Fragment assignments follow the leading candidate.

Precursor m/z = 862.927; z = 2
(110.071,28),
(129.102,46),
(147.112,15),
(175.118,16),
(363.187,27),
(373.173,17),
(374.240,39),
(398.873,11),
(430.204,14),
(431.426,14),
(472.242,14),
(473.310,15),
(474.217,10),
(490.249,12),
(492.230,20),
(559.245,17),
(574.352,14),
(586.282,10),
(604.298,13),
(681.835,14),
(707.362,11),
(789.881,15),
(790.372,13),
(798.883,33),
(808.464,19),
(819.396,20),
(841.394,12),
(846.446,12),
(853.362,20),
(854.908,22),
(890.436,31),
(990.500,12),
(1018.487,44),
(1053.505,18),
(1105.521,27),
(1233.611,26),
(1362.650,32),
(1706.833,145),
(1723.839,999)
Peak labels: 147.112 (y1 +K) | 363.187 (y3 +SE) | 492.230 (y4 +E) | 707.362 (y6 +SK) | 1053.505 (y9 +FAQ) | 430.204 (b4) | 559.245 (b5 +E) | 819.396 (b7 +IF) | 890.436 (b8 +A) | 1018.487 (b9 +Q) | 1105.521 (b10 +S) | 1233.611 (b11 +K) | 1362.650 (b12 +E) | 681.835 (b12^2+) | 789.881 (b14^2+ +SE) | 129.102 (y1-H2O) | 474.217 (y4-H2O) | 990.500 (a9)
Leading candidate: ASRDEIFAQSKESEK (prob. 99%)
Monoisotopic mass: 1723.8377 Da; Share of listed intensity explained: 21%; Cleavages seen: 10 of 14; Taxon: Homo sapiens; Precursor neutral mass: 1723.839 Da; Order taken from the database: A1-D4, S13-E14

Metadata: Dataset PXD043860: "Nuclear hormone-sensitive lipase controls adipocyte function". The sample is from Homo sapiens. Digestion was done with trypsin. Instrument | Q Exactive. Peaks come from MaxQuant's processed lists, in which most multiply charged fragments are given as 1+.